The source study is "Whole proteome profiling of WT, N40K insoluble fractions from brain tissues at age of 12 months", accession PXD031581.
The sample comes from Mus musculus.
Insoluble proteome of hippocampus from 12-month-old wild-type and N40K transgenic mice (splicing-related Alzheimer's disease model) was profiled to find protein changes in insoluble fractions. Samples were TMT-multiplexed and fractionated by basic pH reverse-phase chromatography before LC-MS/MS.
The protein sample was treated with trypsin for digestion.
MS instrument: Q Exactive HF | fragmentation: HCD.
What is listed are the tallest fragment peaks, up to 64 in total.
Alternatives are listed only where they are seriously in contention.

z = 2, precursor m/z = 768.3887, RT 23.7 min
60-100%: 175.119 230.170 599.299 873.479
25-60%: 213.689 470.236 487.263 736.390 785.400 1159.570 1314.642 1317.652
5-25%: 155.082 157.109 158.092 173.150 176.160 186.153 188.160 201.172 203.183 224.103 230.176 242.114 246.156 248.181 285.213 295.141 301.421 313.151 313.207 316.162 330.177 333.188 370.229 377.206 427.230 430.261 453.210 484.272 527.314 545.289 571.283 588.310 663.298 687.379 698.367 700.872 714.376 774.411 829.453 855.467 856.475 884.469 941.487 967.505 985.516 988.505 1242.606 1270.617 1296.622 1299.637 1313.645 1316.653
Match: (+229.16)-M(+15.99)GNDVSVTPGSAR
Probability: 0.99
Modifications: a TMT 6/10/11-plex tag on the N-terminus and oxidation on M1
Precursor mass error: +1.0 ppm
Matched intensity: 64%
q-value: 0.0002
Source protein: Inter-alpha-trypsin inhibitor heavy chain H5 (Itih5, Q8BJD1)
Location: 552-564
Order not shown by the fragments: G2-N3, P9-G10
Peaks accounted for: 157.109: y1-H2O; 158.092: y1-NH3; 175.119: y1; 224.103: PGS-H2O internal; 230.170: tag ion; 242.114: PGS internal; 246.156: y2; 313.151: PGSA internal; 316.162: y3-NH3; 333.188: y3; 370.229: b2-CH4SO; 377.206: b1; 470.236: y5-NH3; 484.272: b3-CH4SO; 487.263: y5; 571.283: y6-NH3; 588.310: y6; 599.299: b4-CH4SO; 663.298: b4; 687.379: y7; 698.367: b5-CH4SO; 736.390: precursor-CH4SO++; 774.411: y8; 785.400: b6-CH4SO; 855.467: y9-H2O; 873.479: y9; 884.469: b7-CH4SO; 985.516: b8-CH4SO; 988.505: y10; 1159.570: y12